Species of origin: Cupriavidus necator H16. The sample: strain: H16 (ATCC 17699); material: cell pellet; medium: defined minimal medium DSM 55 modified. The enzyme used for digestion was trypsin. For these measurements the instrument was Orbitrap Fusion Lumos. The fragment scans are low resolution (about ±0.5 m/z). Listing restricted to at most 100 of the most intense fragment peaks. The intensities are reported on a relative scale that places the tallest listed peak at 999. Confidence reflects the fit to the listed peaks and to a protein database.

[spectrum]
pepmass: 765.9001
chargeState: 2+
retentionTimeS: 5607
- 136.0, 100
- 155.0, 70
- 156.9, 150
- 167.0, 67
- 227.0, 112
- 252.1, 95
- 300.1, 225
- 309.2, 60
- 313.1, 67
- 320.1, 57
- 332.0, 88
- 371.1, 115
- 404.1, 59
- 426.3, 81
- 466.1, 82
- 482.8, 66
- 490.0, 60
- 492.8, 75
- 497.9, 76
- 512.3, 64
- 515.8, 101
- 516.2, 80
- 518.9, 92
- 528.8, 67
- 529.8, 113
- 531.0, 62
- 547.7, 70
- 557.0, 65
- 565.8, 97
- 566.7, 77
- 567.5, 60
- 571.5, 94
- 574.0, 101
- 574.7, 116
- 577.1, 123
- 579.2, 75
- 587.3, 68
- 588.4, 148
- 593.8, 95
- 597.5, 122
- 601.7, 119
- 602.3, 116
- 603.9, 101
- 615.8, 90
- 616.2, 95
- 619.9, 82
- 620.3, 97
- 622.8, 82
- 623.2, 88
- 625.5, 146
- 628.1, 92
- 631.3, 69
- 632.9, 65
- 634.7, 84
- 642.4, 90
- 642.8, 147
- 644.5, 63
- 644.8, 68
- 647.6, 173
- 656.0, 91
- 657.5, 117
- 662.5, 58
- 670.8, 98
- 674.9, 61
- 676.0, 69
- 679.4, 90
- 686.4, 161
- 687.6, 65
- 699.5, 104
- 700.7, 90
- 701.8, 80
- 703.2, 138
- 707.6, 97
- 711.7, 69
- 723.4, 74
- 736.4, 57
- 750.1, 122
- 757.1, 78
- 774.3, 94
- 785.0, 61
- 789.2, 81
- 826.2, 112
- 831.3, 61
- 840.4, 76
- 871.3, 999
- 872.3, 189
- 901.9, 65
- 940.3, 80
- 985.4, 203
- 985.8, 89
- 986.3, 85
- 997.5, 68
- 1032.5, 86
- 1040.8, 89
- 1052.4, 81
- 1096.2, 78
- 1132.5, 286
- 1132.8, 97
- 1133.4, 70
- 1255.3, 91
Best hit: LADVFNPATGEVAAR
Chance of being right: 0.99
Could also be: none
From protein: methylmalonate-semialdehyde dehydrogenase (CoA acylating) (mmsA1, Q0KEZ7)
Residues: 28-42
Organism: Cupriavidus necator
Precursor neutral mass: 1529.786 Da
Stretches of unproven order: L1-D3, G10-R15
What each peak is: 871.3 y9 | 1132.5 y11 | 300.1 b3 | 985.4 y10 | 872.3 y9 iso1 | 156.9 a2 or y1-H2O | 703.2 y7 | 602.3 y6 | 371.1 a4 | 774.3 y8 | 167.0 b2-H2O